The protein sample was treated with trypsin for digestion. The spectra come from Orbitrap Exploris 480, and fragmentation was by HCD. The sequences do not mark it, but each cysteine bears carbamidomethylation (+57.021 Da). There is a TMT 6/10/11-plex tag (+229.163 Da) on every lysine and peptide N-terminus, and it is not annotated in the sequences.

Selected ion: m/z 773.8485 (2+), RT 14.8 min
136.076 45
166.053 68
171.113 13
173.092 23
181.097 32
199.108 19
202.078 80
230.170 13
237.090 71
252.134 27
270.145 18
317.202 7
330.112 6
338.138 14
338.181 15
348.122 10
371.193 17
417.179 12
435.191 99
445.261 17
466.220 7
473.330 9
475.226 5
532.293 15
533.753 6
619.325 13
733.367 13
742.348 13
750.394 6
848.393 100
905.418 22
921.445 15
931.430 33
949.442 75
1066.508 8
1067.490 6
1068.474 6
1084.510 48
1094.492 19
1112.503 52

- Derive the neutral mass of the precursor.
  The neutral mass is 1545.682 Da, from (m/z − 1.00728) × 2.

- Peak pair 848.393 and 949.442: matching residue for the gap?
  It works out to 101.049, which fits threonine (T) (residue mass 101.048).

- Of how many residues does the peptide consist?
  Length: 12 residues.

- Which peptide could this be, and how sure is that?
  SQSSNDTYPTAM[+15.9949] - high

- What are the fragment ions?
  166.05 (y1+), 237.09 (y2+), 338.14 (y3+), 435.19 (y4+), 317.20 (b1+), 445.26 (b2+), 532.29 (b3+), 619.33 (b4+), 733.37 (b5+), 848.39 (b6+), 949.44 (b7+), 1112.50 (b8+), 173.09 (y2-CH4SO+), 371.19 (y4-CH4SO+), 417.18 (y4-H2O+), 931.43 (b7-H2O+), 1094.49 (b8-H2O+), 921.45 (a7+), 1084.51 (a8+), 171.11 (int PT-CO), 181.10 (int PT-H2O), 199.11 (int PT), 252.13 (int PTA-H2O), 270.15 (int PTA), 136.08 (imm. Y), 230.17 (cleaved tag)

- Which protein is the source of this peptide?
  Fumarate hydratase class II (fumC, A0A411DP64, Chryseobacterium indologenes), residues 137 to 148; it is shared, with other genes numbering 1.

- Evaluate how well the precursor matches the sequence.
  Error +0.3 ppm vs. calculated m/z 773.8483.